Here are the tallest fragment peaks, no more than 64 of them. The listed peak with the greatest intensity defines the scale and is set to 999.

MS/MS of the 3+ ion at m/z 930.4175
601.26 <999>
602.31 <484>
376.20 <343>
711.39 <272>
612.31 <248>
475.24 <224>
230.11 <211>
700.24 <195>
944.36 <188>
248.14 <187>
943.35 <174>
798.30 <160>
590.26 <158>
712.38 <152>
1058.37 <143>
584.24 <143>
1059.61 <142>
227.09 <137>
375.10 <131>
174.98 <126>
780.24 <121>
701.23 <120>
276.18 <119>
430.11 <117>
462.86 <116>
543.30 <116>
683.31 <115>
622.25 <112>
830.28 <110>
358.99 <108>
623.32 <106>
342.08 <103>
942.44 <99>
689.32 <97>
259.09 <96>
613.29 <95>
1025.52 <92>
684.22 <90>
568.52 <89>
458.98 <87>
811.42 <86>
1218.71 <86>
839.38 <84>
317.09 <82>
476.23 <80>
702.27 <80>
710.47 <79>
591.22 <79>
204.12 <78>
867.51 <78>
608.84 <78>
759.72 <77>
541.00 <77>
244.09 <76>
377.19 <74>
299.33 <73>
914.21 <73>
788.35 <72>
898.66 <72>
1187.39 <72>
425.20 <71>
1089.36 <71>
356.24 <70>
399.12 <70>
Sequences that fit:
* [TMT6plex]-SLLS[Phospho]VSSGM[Oxidation]EGDNEDNEVPEVTR (fairly high)
* [TMT6plex]-SLLSVS[Phospho]SGM[Oxidation]EGDNEDNEVPEVTR (very low)
Molecular formula: C107[13C]4H183N29[15N]O49PS; Monoisotopic mass: 2788.2313 Da; Mass error: -0.2 ppm; Explained intensity: 43%; Bond coverage: 10 of 22; Neutral mass: 2788.231 Da; Residues the ladder does not order: S4-E14, N16-E17, P19-E20
Identified fragments, assuming the first: 174.98: y1+ +R, 276.18: y2+ +T, 375.10: y3+ +V, 601.26: y5+ +PE, 700.24: y6+ +V, 943.35: y8+ +NE, 1058.37: y9+ +D, 317.09: b1+ +[TMT6plex]-S, 430.11: b2+ +L, 543.30: b3+ +L, 612.31: b4-H3PO4+, 711.39: b5-H3PO4+, 798.30: b6-H3PO4+, 942.44: b8-H3PO4+, 1089.36: b9-H3PO4+, 602.31: y5+ 13C, 613.29: b4-H3PO4+ 13C, 712.38: b5-H3PO4+ 13C

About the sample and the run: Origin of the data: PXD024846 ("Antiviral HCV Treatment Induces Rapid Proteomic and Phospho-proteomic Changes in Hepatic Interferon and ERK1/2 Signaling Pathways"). The biological material was derived from Homo sapiens. The sample: material: liver biopsy; clinical group: chronic hepatitis C virus infection; treatment: before and after direct-acting antiviral therapy mixed in TMT plex. The mass spectrometer was Orbitrap Fusion. Fragment tolerance: 0.5 m/z.